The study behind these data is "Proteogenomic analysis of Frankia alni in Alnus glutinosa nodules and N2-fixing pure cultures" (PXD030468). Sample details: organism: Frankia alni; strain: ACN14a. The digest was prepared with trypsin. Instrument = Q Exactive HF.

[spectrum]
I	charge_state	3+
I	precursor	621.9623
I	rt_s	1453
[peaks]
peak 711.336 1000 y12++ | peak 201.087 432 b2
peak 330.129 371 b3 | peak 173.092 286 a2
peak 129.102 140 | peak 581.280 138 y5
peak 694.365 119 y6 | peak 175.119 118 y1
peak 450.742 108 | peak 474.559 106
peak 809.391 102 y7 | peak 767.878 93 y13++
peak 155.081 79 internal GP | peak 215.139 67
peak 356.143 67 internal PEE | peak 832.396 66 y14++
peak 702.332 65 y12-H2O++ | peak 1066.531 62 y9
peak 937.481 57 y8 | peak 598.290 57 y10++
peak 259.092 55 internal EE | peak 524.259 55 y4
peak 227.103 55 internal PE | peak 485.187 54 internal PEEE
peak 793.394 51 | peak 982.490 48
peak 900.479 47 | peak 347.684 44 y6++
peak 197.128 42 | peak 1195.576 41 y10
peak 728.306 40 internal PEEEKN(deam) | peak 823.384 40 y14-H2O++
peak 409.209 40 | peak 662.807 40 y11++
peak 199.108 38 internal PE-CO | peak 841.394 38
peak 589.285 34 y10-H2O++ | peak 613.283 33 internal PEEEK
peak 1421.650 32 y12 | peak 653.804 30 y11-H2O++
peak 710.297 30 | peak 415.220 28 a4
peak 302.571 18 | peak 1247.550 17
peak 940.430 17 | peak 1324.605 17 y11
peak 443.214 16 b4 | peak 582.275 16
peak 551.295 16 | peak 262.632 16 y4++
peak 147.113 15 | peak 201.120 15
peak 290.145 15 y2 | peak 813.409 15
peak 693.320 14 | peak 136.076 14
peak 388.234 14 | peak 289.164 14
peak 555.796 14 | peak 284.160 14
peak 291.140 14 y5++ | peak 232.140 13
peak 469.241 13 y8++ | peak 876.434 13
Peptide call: AEEIPEEEKN(deam)LGPHDR [high, 99%]
Calculated mass: 1862.8646 Da | Matched intensity: 80% | Bond coverage: 13 of 15 | Observed mass: 1862.865 Da